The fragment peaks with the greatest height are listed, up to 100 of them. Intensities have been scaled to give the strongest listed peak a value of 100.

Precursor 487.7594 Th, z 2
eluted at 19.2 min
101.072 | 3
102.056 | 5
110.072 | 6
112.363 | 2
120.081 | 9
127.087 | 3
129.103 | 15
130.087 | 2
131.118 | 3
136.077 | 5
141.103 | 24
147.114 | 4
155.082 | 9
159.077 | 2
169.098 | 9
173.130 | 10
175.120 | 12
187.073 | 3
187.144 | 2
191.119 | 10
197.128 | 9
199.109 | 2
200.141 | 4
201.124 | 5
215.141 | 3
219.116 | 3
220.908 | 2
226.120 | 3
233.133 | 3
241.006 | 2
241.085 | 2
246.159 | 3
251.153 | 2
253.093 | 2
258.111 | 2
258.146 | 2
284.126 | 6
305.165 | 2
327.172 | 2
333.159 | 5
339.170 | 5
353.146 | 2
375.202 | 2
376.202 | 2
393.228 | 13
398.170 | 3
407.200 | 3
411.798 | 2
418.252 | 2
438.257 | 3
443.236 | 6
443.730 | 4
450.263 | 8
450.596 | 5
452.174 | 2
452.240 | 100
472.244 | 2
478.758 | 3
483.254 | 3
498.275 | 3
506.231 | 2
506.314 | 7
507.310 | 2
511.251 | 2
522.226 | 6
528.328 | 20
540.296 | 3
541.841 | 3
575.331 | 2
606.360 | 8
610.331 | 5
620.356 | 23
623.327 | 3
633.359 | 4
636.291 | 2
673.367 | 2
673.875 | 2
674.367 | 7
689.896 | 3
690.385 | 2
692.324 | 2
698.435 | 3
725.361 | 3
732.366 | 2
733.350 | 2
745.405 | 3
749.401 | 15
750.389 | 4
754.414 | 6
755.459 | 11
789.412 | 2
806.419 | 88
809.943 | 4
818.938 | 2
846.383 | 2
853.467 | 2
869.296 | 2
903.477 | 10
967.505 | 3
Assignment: APGENIFAR
Assignment confidence: near certain, 99%
Other contenders: none
Modified residues: none | Elemental formula: C43H67N13O13 | Calculated monoisotopic mass: 973.4981 Da | Error: +6.3 ppm | Intensity explained: 59% | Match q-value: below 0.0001 | Protein: P-type Ca(2+) transporter (DEACI_0138, A0A8S0W547) | Species: Acididesulfobacillus acetoxydans | Order taken from the database: none
Annotated peaks: 102.056 imm E, 120.081 imm F, 127.087 internal-PG-CO, 141.103 a2, 155.082 internal-PG, 159.077 internal-GE-CO, 169.098 b2, 175.120 y1, 187.073 internal-GE, 191.119 internal-FA-CO, 219.116 internal-FA, 226.120 b3, 246.159 y2, 284.126 internal-PGE, 375.202 y6++, 376.202 y3-NH3, 393.228 y3, 398.170 internal-PGEN, 443.236 y8-H2O++, 443.730 y8-NH3++, 452.174 b5-NH3, 452.240 y8++, 478.758 p-H2O++, 506.314 y4, 511.251 internal-PGENI, 620.356 y5, 732.366 y6-NH3, 749.401 y6, 806.419 y7, 903.477 y8

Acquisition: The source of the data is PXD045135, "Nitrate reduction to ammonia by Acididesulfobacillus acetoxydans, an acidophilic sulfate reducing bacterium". Sample organism: Acididesulfobacillus acetoxydans. Conditions of this sample: strain: DSM 29876; material: cells; medium: anoxic basal medium with glycerol and yeast extract; time: mid-exponential phase; treatment: sulfate as electron acceptor (20 mM sulfate). The protein sample was treated with trypsin for digestion. The peptide ions were fragmented by HCD; the mass spectrometer was Orbitrap Exploris 480.